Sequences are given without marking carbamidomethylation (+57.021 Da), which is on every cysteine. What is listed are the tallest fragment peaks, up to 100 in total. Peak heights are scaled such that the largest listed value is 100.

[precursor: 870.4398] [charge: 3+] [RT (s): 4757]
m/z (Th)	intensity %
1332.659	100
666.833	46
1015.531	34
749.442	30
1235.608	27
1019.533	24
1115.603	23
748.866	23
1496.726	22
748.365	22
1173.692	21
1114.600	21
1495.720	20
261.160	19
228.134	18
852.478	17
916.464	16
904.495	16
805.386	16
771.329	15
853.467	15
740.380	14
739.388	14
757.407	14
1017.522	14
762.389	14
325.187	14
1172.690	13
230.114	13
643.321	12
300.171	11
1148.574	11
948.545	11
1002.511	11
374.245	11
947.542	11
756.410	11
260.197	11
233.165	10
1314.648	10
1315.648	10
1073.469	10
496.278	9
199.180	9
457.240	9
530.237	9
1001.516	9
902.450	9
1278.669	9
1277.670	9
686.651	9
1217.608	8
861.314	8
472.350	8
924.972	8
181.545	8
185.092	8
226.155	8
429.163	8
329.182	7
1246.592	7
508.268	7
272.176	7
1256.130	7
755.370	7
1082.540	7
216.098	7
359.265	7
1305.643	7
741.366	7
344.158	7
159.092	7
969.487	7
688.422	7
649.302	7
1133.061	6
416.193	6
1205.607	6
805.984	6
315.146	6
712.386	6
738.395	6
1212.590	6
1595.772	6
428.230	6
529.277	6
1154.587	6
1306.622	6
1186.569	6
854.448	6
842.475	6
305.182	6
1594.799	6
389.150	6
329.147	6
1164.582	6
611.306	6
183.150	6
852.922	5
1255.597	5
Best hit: IFLIDCPGVVYPSEDSETDIVLK (99%)
Mods: only the fixed ones; Chemical formula: C118H185N25O39S; Calculated mass: 2608.2982 Da; Error: -0.2 ppm; Share of listed intensity explained: 48%; Cleavages seen: 15 of 22; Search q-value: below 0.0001; Protein's organism: Homo sapiens; Observed mass: 2608.298 Da
Explained peaks: 185.092 is PS internal, 233.165 is a2, 260.197 is y2, 261.160 is b2, 359.265 is y3, 374.245 is b3, 389.150 is IDC internal, 429.163 is PSED internal, 472.350 is y4, 666.833 is y12²⁺, 688.422 is y6, 748.365 is y13²⁺, 748.866 is y13²⁺ isotope, 762.389 is b6, 904.495 is y8, 916.464 is b8, 1001.516 is y9-H2O, 1002.511 is y9-NH3, 1015.531 is b9, 1019.533 is y9, 1114.600 is b10, 1115.603 is b10 isotope, 1148.574 is y10, 1235.608 is y11, 1277.670 is b11, 1278.669 is b11 isotope, 1314.648 is y12-H2O, 1315.648 is y12-H2O isotope, 1332.659 is y12, 1495.720 is y13, 1496.726 is y13 isotope, 1594.799 is y14

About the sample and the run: Taxonomy: Homo sapiens. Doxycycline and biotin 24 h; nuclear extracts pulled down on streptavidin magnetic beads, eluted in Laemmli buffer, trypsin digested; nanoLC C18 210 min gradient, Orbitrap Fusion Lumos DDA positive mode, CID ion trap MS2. The digesting enzyme was trypsin. Instrument: Orbitrap Fusion Lumos, HCD.